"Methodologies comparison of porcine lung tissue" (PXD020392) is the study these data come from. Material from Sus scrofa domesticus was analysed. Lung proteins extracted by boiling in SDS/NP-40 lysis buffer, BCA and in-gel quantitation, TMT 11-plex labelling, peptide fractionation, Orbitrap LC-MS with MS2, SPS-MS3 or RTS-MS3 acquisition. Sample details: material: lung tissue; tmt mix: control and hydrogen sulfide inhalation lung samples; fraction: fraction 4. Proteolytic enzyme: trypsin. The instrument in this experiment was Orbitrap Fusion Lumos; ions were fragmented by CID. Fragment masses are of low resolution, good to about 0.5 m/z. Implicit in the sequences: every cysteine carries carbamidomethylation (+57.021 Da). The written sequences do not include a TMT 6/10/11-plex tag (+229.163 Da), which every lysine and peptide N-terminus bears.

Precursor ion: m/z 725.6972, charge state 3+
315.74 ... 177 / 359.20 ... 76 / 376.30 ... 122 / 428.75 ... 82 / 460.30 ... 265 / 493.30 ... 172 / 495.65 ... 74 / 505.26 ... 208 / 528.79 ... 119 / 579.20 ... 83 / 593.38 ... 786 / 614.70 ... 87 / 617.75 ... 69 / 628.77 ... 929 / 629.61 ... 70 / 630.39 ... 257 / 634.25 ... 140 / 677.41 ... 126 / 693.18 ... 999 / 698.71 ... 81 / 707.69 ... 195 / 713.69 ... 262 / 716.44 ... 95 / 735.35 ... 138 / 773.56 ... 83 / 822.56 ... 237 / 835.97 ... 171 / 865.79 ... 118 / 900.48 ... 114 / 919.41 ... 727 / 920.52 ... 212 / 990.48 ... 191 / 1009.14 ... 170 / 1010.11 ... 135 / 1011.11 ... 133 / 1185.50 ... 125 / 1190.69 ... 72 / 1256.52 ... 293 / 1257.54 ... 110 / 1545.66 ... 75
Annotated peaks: 315.74 = b3++ | 376.30 = y1+ | 428.75 = b5++ | 460.30 = y6++ | 493.30 = b6++ | 495.65 = y7++ | 505.26 = y2+ | 528.79 = b7++ | 593.38 = b8++ | 628.77 = b9++ | 630.39 = b3+ | 634.25 = y3+ | 677.41 = b10++ | 735.35 = y4+ | 773.56 = y12++ | 822.56 = y5+ or y13-NH3++ | 835.97 = b13++ | 900.48 = b14++ | 919.41 = y6+ | 920.52 = y6+ 13C | 990.48 = y7+ | 1185.50 = b8+ | 1190.69 = y9+ | 1256.52 = b9+ | 1257.54 = b9+ 13C | 1545.66 = y12+
Best match: ERDPEEAEAPSTEEK
Estimated confidence: 99%
PTMs: only the fixed ones | Chemical formula: C85[13C]8H149N21[15N]2O36 | Matched intensity: 70% | Precursor neutral mass: 2174.070 Da | Order not fixed by the main ion series: E1-D3, P4-E5